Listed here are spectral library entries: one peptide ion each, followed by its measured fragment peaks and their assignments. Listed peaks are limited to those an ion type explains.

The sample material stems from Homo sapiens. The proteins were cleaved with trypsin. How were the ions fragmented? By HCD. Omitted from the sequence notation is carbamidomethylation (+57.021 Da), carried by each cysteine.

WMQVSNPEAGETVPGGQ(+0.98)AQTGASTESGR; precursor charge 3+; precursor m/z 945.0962
101.071 7 immonium Q
155.082 5 internal-PG
159.092 5 immonium W
175.119 8 y1
212.103 5 internal-NP
290.132 6 a2
319.173 8 y3
341.146 15 internal-NPE
412.182 8 internal-NPEA
446.186 14 b3
484.203 7 internal-PEAGE
540.241 10 internal-PGGQ(+0.98)AQ
545.254 8 b4
636.295 14 y6
693.816 12 y15-H2O 2+
702.822 100 y15 2+
707.331 6 y7
728.318 6 b6-H2O
746.328 11 b6
764.354 26 y8
865.402 28 y9
972.424 5 b8
993.459 9 y10
1043.463 7 b9
1064.497 8 y11
1307.586 8 y14
1312.564 8 b12-H2O
1386.625 5 y15-H2O
1404.638 83 y15
1411.631 5 b13-H2O
1429.644 6 b13
Conf.: high, 95%

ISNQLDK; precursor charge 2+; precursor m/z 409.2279
129.103 8 y1-H2O
130.087 3 y1-NH3
147.114 6 y1
173.130 13 a2
201.125 6 b2
243.111 3 internal-NQ
245.115 2 y2-NH3
262.142 9 y2
330.144 11 internal-SNQ
356.197 2 internal-NQL
357.181 2 internal-QLD
375.224 11 y3
443.227 3 b4
485.275 3 y4-H2O
486.257 2 y4-NH3
503.284 3 y4
600.308 9 y5-NH3
617.329 20 y5
687.337 7 y6-NH3
704.364 100 y6
Conf.: very high, 99%